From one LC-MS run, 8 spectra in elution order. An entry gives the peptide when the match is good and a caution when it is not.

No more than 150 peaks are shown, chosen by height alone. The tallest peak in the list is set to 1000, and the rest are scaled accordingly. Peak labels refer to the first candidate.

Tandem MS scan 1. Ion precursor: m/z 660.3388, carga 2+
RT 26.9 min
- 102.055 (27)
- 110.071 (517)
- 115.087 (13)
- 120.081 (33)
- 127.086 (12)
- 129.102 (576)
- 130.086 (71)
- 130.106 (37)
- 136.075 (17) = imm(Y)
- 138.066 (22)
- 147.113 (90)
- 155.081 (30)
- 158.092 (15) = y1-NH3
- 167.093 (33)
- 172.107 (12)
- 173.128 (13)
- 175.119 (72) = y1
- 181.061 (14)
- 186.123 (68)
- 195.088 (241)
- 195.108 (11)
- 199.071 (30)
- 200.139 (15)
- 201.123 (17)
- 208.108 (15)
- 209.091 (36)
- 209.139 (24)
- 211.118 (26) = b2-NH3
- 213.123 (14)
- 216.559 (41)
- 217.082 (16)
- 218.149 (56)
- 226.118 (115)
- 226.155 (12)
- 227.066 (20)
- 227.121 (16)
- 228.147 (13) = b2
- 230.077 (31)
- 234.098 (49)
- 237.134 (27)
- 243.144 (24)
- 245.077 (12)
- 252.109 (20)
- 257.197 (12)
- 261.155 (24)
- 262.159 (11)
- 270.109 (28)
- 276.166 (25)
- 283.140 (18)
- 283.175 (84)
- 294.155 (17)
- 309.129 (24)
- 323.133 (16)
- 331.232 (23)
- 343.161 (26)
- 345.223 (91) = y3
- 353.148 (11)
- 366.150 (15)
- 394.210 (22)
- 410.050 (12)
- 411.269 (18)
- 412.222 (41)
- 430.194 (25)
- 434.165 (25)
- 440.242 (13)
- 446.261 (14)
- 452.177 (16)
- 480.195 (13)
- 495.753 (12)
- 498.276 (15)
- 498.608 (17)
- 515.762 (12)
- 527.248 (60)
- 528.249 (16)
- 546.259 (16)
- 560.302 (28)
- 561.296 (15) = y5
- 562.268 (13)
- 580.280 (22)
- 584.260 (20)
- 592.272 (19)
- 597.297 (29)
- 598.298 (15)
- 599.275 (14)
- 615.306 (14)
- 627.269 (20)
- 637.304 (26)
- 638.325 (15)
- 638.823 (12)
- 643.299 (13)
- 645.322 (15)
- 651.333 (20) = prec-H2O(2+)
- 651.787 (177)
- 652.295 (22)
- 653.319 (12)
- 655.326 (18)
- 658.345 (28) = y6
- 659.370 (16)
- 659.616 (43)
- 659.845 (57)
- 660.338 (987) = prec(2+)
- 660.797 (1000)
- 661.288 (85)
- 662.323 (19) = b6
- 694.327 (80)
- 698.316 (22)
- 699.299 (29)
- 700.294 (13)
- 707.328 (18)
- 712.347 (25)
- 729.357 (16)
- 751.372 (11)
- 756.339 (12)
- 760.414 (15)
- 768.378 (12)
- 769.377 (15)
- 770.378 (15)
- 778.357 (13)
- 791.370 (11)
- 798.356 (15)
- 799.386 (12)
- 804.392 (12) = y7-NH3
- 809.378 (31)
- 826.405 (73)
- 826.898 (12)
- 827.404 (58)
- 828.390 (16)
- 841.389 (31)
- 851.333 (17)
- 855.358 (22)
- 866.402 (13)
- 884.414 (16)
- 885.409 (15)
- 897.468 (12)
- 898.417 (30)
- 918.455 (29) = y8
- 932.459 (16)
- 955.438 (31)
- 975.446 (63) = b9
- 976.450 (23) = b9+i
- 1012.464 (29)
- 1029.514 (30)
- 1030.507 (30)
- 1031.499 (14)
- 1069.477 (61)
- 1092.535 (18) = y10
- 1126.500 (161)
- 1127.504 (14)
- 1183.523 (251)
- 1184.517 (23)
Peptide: ARSSPYPTDVAR [65%]
Measured neutral mass: 1318.663 Da

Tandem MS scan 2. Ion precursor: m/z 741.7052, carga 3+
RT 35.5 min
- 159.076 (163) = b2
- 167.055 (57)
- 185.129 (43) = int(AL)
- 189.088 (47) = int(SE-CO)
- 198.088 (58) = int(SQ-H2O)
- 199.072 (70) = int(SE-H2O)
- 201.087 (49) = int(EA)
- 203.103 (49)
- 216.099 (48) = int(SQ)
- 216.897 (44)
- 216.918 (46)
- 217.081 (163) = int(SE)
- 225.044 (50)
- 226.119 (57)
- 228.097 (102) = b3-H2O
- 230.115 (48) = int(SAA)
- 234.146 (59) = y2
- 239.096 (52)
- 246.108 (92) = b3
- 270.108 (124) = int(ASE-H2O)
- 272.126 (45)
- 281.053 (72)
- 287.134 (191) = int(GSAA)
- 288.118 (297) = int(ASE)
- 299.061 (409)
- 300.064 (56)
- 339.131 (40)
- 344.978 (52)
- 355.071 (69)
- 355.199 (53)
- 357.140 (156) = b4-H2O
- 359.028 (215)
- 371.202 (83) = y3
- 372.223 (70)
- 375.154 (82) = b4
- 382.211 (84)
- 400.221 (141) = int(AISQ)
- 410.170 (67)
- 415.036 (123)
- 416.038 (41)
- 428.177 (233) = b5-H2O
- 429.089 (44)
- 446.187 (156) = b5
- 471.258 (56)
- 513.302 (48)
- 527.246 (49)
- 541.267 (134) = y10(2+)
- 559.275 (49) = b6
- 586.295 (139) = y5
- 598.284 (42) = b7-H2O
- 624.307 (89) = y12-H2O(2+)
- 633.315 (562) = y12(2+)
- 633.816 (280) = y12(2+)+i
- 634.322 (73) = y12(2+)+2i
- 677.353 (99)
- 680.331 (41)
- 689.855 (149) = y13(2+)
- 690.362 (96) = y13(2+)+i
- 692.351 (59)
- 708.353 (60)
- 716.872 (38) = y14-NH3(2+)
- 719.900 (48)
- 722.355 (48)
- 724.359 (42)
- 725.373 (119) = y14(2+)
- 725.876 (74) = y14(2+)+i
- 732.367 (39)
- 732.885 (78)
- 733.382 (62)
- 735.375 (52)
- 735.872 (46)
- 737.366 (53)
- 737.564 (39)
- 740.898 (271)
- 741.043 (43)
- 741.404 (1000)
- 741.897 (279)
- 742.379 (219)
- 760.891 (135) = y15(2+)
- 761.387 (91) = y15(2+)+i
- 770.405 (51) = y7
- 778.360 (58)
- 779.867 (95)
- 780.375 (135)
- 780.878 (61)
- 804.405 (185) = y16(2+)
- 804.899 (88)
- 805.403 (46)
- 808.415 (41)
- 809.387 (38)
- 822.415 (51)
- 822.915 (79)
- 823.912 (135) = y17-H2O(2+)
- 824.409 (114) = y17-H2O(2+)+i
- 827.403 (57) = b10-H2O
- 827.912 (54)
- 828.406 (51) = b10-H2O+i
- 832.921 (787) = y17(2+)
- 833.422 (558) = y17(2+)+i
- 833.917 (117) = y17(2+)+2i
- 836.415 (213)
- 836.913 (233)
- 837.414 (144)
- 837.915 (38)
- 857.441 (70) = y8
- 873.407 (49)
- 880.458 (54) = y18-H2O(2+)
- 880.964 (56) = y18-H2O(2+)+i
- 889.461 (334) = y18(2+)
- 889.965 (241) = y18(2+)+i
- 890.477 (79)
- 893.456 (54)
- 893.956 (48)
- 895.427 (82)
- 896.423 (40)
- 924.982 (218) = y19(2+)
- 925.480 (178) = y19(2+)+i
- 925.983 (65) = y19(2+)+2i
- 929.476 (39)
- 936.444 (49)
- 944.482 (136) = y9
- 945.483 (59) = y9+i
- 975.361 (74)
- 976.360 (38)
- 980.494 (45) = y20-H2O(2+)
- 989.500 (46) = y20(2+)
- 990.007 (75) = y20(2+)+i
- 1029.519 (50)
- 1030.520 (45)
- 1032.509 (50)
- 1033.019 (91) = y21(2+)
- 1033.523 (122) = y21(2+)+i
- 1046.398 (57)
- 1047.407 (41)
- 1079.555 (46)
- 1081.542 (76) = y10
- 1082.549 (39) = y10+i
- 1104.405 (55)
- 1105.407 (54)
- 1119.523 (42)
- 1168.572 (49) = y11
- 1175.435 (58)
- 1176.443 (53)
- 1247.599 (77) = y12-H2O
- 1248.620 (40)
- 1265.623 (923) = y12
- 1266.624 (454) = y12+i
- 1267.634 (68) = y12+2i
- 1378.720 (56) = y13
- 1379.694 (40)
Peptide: SASEALGSAALPSHSSAISQHSK [99%]
Intensity explained: 59%
Cleavages seen: 18 of 22
Measured neutral mass: 2222.094 Da
Specificity: one end was not made by the enzyme

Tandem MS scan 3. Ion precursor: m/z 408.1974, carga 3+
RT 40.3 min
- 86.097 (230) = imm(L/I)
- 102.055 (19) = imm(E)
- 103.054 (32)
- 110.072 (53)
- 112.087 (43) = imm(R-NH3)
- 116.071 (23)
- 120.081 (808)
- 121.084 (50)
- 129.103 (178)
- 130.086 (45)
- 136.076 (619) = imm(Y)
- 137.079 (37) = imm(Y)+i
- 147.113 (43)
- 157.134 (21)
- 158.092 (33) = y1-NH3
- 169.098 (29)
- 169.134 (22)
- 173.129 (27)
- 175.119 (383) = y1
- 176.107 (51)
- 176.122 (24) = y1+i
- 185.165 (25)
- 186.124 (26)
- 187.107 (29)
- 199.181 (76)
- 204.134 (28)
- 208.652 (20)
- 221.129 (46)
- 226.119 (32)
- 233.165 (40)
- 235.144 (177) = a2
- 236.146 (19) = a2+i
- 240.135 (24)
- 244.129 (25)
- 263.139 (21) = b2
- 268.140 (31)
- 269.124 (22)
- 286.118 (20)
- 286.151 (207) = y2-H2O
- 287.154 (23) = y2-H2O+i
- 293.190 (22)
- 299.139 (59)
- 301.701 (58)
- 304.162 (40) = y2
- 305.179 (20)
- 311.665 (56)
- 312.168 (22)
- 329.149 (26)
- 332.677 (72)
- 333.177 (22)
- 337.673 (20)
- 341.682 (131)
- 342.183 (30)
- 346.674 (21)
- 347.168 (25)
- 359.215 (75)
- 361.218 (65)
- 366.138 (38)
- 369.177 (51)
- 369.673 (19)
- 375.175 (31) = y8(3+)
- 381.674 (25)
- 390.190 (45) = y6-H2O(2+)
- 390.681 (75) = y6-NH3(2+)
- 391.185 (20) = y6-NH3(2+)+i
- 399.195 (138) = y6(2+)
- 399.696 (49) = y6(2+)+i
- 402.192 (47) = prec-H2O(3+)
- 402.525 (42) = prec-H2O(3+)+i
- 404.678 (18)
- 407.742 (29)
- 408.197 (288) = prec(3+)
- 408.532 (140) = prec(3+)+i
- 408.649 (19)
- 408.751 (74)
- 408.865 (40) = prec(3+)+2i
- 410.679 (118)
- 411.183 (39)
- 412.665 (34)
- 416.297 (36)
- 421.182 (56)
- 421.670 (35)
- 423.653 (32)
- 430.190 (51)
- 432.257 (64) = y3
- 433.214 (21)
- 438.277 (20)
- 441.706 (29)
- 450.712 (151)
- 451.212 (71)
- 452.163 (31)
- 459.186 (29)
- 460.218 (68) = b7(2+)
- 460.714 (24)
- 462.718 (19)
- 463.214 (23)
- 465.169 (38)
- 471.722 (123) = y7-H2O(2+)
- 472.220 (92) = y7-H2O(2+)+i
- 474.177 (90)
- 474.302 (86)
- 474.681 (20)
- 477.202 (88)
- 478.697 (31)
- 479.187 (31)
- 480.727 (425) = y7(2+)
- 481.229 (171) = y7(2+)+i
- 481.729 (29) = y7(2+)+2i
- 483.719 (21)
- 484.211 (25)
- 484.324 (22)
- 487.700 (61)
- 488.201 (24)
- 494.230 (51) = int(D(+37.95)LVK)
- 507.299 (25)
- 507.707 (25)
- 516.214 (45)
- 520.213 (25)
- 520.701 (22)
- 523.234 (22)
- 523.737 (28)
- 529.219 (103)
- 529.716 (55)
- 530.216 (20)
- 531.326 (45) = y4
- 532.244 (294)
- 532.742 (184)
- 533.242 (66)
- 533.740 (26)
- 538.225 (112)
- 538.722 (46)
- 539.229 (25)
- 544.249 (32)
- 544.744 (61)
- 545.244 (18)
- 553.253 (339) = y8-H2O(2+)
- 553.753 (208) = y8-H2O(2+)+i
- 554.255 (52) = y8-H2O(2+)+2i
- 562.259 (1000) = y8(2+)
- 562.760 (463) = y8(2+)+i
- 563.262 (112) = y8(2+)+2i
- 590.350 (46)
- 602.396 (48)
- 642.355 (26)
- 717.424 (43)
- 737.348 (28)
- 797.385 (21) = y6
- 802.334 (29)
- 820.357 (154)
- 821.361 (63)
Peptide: VYYDLVKER plus a calcium ion in place of two protons (+37.947 Da), site not determined [90%]
Measured neutral mass: 1221.570 Da

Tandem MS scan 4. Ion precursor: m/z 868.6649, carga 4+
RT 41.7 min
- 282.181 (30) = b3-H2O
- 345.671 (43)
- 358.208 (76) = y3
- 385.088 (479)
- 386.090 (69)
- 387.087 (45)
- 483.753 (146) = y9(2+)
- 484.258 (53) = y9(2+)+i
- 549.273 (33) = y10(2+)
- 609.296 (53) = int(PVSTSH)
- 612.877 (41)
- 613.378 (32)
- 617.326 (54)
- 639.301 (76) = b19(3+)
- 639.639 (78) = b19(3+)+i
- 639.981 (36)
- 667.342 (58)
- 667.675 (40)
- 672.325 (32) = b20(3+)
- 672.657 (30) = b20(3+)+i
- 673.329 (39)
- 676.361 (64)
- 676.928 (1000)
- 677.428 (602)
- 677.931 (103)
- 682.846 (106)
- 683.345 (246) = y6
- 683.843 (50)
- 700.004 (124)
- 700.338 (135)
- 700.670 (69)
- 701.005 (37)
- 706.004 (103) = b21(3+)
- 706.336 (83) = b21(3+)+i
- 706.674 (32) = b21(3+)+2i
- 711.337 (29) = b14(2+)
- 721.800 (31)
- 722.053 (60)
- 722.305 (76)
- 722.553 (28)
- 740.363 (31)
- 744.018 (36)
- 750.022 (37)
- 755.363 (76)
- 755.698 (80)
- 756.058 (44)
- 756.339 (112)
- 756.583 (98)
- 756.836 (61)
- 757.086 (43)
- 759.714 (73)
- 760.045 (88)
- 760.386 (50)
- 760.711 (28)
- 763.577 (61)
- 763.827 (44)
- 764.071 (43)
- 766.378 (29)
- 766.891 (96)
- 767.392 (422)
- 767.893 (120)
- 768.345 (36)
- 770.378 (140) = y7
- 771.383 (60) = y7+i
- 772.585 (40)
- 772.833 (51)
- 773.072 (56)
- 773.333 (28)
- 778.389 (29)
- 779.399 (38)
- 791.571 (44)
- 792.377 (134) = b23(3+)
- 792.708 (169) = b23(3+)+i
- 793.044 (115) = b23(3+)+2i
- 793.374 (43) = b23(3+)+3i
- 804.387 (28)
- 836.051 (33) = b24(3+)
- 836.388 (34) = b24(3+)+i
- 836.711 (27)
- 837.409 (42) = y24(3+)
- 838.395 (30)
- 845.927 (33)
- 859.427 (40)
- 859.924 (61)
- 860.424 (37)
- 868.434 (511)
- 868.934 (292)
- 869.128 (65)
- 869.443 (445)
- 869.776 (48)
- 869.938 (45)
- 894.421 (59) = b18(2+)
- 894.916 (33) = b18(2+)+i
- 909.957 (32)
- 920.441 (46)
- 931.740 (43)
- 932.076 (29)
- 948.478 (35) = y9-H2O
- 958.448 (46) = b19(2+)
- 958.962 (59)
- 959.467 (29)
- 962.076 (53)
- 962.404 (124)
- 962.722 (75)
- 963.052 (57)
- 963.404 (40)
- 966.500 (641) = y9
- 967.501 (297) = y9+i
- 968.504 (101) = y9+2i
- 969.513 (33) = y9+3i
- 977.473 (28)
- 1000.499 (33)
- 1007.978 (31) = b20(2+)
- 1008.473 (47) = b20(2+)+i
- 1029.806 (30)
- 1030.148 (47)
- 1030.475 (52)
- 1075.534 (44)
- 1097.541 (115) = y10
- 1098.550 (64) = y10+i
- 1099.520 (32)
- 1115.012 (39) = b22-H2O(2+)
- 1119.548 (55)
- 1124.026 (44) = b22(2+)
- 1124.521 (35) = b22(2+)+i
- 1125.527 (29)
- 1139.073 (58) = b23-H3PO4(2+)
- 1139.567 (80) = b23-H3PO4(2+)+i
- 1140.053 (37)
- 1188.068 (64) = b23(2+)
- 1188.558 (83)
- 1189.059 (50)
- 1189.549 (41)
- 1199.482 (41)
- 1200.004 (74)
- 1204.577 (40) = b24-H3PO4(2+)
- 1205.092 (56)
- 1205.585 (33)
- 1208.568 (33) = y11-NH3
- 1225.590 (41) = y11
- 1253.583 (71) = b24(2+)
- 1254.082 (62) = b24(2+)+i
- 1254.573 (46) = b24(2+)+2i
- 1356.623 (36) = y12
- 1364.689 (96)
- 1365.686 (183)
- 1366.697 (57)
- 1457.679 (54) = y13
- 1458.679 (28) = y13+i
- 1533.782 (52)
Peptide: VSLAS(+79.97)PNRGPPGAHGTAHQVTMQMPVSTSHPNK [70%]; VS(+79.97)LASPNRGPPGAHGTAHQVTMQMPVSTSHPNK [15%]
Too few site-determining ions to place the modification firmly.
Measured neutral mass: 3470.630 Da

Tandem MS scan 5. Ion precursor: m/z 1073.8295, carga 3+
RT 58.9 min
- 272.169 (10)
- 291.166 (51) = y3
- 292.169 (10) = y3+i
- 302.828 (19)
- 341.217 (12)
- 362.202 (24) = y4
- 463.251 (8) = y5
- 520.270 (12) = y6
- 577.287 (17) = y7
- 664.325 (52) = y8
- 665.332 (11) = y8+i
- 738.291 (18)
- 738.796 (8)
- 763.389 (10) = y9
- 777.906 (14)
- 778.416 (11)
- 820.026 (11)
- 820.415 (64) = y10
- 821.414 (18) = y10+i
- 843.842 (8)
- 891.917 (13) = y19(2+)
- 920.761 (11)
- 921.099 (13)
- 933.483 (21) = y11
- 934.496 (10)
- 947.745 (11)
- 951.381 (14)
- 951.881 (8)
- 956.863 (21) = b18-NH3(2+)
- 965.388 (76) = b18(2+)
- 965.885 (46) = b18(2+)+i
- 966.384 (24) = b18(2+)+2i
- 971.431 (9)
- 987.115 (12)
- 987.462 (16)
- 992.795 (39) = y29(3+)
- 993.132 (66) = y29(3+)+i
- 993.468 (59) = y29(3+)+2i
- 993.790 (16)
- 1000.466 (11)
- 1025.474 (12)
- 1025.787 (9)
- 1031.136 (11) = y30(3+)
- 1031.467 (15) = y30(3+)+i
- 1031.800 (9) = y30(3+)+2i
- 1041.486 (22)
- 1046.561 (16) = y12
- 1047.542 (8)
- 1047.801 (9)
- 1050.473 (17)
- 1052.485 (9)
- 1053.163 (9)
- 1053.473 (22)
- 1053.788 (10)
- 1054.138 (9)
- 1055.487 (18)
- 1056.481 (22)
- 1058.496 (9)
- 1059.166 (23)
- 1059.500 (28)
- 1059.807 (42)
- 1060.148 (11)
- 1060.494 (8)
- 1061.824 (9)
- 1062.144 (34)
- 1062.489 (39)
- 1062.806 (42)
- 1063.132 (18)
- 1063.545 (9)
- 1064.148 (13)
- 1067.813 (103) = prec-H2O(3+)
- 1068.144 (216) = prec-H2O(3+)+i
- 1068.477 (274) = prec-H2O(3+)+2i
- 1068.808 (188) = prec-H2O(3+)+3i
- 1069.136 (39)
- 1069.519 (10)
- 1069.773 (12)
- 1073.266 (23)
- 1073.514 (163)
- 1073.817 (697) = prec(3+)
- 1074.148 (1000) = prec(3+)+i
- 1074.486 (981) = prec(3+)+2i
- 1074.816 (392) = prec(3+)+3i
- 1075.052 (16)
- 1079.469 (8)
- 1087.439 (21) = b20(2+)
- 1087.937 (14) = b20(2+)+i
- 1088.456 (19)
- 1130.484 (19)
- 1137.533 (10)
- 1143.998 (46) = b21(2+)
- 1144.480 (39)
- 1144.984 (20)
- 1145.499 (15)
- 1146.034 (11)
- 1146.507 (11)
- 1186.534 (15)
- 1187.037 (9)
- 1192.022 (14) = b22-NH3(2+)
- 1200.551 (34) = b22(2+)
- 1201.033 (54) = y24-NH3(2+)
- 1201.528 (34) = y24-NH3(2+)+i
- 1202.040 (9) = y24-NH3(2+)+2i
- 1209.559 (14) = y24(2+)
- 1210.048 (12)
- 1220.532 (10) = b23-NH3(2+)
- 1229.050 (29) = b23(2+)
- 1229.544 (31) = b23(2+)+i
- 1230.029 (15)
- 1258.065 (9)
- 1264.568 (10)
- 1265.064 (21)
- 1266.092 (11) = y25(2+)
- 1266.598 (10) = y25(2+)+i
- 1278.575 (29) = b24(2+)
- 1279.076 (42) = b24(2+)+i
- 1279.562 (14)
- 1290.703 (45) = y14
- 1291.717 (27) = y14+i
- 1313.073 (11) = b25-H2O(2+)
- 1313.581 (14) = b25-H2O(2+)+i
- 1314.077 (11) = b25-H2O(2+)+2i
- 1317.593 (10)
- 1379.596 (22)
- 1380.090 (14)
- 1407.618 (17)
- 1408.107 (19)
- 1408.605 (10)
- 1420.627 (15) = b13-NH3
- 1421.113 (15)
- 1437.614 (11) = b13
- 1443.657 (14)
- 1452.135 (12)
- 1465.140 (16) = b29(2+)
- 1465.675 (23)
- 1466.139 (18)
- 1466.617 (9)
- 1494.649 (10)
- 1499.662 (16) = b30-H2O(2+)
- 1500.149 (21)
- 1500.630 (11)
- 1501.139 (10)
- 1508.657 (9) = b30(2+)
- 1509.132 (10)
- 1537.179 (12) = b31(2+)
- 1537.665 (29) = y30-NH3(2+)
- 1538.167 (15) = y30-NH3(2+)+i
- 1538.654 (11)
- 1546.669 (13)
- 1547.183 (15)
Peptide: AGDSEQTLQNHQQPNGGEPFLIGVSGGTASGK with a potassium ion in place of a proton (+37.956 Da) (unlocalised) [90%]
Measured neutral mass: 3218.467 Da

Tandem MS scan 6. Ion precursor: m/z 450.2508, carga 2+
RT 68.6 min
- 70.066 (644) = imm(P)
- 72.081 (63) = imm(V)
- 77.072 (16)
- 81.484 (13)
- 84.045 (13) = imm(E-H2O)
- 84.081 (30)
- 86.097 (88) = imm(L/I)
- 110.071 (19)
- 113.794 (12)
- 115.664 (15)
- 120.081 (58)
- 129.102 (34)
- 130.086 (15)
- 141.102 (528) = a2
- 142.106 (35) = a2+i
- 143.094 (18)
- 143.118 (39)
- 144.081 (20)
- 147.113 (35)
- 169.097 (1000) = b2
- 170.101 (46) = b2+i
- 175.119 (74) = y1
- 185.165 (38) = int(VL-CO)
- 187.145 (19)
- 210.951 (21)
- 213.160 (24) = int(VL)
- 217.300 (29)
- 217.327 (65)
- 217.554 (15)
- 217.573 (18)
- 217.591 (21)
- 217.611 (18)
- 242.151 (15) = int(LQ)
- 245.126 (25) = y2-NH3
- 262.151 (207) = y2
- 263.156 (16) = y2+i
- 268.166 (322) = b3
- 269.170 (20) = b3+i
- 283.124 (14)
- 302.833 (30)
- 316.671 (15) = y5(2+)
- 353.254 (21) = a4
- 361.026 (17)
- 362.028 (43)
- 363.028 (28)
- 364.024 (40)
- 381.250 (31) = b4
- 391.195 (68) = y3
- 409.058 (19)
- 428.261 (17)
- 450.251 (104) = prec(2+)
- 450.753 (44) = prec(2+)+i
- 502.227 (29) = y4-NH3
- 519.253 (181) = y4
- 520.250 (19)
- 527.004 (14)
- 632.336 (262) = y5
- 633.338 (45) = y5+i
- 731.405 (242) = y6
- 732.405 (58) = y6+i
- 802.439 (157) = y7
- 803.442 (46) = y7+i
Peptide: PAVLQESR [99%]
Intensity explained: 85%
Cleavages seen: 7 of 7
Measured neutral mass: 898.487 Da
Specificity: one end was not made by the enzyme

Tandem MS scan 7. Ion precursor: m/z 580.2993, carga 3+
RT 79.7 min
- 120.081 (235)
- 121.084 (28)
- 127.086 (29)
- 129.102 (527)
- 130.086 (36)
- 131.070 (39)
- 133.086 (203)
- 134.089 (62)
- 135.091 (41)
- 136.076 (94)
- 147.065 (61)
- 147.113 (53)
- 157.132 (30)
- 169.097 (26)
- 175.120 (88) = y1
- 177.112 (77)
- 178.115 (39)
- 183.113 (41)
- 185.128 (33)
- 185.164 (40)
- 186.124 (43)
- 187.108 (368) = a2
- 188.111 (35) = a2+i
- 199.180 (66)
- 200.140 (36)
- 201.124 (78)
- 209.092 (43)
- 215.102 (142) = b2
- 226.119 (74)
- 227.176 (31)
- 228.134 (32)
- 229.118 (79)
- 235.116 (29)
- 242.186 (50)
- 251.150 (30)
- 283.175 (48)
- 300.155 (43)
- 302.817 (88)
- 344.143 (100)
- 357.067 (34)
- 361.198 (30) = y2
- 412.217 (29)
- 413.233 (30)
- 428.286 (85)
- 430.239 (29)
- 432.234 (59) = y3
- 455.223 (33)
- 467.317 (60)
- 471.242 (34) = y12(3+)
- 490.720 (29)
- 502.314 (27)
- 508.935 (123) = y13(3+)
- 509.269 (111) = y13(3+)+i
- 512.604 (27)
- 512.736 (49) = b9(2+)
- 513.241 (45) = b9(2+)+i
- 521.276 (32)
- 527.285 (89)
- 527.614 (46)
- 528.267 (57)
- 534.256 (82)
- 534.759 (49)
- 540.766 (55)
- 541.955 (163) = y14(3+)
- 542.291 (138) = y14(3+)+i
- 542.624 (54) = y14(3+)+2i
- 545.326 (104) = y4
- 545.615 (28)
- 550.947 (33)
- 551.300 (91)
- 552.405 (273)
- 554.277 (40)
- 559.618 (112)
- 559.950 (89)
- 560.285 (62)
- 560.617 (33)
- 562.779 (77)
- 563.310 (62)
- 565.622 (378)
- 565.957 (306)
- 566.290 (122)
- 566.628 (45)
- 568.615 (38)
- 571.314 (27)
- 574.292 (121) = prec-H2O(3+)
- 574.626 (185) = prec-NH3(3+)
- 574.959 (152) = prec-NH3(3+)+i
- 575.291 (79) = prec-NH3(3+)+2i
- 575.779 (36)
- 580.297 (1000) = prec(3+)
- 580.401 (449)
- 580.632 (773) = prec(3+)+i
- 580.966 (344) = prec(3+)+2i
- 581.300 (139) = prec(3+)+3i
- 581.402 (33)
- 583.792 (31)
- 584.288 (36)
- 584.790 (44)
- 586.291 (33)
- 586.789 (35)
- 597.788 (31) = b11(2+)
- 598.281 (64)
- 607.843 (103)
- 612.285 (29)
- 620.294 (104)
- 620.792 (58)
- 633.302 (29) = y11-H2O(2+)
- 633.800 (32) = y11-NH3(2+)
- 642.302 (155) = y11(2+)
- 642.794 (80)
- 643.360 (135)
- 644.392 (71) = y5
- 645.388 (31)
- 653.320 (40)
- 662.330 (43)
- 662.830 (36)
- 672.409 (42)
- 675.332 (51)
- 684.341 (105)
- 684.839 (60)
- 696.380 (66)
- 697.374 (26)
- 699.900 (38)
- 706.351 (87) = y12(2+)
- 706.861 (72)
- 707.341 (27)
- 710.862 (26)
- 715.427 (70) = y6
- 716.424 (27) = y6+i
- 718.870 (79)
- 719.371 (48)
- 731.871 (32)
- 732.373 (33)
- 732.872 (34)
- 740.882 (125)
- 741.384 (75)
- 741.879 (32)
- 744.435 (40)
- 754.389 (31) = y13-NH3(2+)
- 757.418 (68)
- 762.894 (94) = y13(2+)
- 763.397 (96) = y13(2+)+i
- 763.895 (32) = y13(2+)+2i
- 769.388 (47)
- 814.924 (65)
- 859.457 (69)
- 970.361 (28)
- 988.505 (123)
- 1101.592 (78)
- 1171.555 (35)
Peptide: DVLKDVTTNAVLAWR and a calcium ion in place of two protons (+37.947 Da), position not fixed by the fragments [90%]
Measured neutral mass: 1737.876 Da

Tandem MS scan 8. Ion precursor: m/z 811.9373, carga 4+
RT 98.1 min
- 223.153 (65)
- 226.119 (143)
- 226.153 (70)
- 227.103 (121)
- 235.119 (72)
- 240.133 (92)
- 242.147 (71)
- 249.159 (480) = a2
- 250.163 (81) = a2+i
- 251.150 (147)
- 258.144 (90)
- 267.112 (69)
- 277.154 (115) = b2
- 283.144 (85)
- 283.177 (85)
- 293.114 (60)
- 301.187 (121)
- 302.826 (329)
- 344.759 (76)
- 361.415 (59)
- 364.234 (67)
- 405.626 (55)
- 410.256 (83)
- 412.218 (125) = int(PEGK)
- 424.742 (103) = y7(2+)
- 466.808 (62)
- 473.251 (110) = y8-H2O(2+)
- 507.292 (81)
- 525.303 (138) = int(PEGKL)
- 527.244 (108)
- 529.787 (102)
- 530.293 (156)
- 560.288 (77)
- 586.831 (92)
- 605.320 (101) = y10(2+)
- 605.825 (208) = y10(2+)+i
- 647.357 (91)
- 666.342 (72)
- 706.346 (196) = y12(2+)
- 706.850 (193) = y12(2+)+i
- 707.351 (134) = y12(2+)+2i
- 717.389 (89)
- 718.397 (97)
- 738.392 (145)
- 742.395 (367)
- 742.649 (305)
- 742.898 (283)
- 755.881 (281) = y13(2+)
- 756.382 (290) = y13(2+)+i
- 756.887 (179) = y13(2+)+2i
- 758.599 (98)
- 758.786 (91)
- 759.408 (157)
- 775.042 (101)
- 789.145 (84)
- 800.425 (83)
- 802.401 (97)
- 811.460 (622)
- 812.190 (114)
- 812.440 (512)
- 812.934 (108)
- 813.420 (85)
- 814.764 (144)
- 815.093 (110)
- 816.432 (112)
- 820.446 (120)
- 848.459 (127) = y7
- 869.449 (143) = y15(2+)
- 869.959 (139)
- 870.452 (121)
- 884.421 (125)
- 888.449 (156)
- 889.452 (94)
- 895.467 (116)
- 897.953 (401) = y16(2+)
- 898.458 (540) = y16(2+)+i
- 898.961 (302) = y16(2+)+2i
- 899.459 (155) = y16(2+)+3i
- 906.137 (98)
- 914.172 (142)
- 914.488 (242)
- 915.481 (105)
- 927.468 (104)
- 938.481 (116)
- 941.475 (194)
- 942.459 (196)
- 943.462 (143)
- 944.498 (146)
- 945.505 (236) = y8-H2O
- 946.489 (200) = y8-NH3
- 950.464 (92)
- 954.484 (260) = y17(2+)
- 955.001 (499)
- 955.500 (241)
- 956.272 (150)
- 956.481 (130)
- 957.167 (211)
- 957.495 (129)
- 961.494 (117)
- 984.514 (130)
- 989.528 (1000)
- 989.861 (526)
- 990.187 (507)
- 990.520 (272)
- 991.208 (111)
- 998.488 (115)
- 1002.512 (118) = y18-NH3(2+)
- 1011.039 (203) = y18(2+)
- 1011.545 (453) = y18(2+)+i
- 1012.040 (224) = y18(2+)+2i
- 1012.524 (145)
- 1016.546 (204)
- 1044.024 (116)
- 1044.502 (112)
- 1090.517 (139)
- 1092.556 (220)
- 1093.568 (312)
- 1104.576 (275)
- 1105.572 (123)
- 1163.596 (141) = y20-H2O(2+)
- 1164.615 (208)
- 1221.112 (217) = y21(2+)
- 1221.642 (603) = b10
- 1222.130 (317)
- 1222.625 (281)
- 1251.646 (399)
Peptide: LYPEGKLPHWLLGNLVSDFVDTFRPTAR at M+3 [90%]
Intensity explained: 31%
Cleavages seen: 10 of 27
Measured neutral mass: 3243.720 Da (M+3 peak)

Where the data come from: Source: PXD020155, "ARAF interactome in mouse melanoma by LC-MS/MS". Derived from Mus musculus. The study asks which proteins bind ARAF in NRAS-mutated mouse melanoma cells. Endogenous ARAF was immunoprecipitated from ARAF-only cells (BRAF and CRAF double knockout, 5 replicates) and from control cells with shRNA knockdown of ARAF (4 replicates). The immune complexes were compared by label-free quantitative LC-MS/MS. Recorded for this sample: strain: NRAS-mutated mouse melanoma cells; material: cultured melanoma cells; medium: HAM F-12 with 10% fetal bovine serum; extract: anti-ARAF immunoprecipitation, on-bead tryptic digest. Digestion protease: trypsin. Instrument: Q Exactive HF-X, HCD.